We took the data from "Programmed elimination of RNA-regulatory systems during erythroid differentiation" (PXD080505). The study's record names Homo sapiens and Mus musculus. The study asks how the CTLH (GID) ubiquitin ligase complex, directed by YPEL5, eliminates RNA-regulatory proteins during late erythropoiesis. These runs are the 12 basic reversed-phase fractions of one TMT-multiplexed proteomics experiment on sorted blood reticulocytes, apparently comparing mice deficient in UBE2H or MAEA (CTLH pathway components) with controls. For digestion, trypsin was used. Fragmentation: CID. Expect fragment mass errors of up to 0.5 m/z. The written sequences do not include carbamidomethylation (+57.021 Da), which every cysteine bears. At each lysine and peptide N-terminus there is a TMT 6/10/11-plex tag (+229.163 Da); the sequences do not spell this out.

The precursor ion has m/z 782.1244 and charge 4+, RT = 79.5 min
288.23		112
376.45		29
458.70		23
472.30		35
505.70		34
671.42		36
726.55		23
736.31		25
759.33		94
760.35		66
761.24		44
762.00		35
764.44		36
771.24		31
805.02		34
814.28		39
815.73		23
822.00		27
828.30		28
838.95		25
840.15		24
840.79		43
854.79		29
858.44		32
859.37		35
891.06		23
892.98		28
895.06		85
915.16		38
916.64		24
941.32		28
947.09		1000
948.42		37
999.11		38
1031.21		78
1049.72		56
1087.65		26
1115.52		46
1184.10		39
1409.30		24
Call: QNQVDTLTDMAAHFEEIGHPDSGDIR [firm]
Theoretical neutral mass: 3124.4723 Da
Matched intensity: 59%
Backbone bonds with an ion: 8 of 25
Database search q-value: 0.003
Source protein: Spectrin alpha chain, erythrocytic 1 (Spta1, P08032)
Location: 738-763
Protein's organism: Mus musculus
Measured neutral mass: 3124.468 Da
Residues whose order the peaks leave open: Q1-N2, Q3-D5, T6-T8, D9-A12, F14-G18, P20-D24, I25-R26
Assigned peaks: 288.23 (y2); 472.30 (b2); 671.42 (a4); 736.31 (y13++); 759.33 (y7); 805.02 (y14++); 814.28 (b5); 947.09 (b24+++); 999.11 (y18++); 1115.52 (b18++); 1184.10 (b19++)